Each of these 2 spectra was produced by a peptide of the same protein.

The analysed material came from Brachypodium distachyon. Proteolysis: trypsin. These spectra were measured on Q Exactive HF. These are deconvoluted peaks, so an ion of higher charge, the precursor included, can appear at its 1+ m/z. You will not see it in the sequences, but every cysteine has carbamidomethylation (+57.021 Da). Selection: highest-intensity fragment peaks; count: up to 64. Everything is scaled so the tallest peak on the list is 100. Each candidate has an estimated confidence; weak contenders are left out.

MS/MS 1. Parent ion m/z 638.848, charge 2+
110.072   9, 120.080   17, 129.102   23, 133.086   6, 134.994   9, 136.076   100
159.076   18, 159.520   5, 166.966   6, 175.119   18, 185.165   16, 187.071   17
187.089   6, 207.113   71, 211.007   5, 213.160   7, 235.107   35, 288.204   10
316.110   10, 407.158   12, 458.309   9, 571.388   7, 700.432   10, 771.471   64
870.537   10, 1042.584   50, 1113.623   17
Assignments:
136.076  imm(Y)
207.113  a2
771.471  y7
1042.584  y10
235.107  b2
175.119  y1
1113.623  y11
407.158  b4
700.432  y6
288.204  y2
870.537  y8
458.309  y4
571.388  y5
Candidates, best first: {"YAGDVAELGIIR": "99%"}

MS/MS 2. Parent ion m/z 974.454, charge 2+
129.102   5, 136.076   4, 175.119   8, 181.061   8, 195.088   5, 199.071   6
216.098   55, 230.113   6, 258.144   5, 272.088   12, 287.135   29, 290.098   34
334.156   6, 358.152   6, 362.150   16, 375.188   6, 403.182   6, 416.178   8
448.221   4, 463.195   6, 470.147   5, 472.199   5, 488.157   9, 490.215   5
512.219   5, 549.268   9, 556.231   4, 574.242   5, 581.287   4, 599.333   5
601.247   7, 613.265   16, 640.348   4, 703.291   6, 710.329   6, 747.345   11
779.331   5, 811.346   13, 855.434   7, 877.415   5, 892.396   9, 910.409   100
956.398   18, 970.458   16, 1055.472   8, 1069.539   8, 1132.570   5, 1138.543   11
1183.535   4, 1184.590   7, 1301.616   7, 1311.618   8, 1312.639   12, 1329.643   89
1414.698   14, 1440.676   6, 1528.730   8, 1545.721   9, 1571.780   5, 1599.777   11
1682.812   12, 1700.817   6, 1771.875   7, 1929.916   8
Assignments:
1329.643  y11
290.098  b3
970.458  y8
272.088  b3-H2O
1545.721  y13
892.396  b16-H2O(2+)
601.247  b6-H2O
855.434  y7
403.182  b4
1440.676  y12-H2O
375.188  a4
472.199  b5-H2O
490.215  b5
258.144  y2-NH3
129.102  y1-H2O
136.076  imm(Y)
640.348  y5
Candidates, best first: {"SSDLSEPYVDTNHEVQK": "99%"}

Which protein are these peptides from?
PDZ domain-containing protein (LOC100838681, A0A0Q3J471).

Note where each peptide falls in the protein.
YAGDVAELGIIR (388-399), SSDLSEPYVDTNHEVQK (556-572).

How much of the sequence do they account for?
Coverage = 29/595 residues = 5%.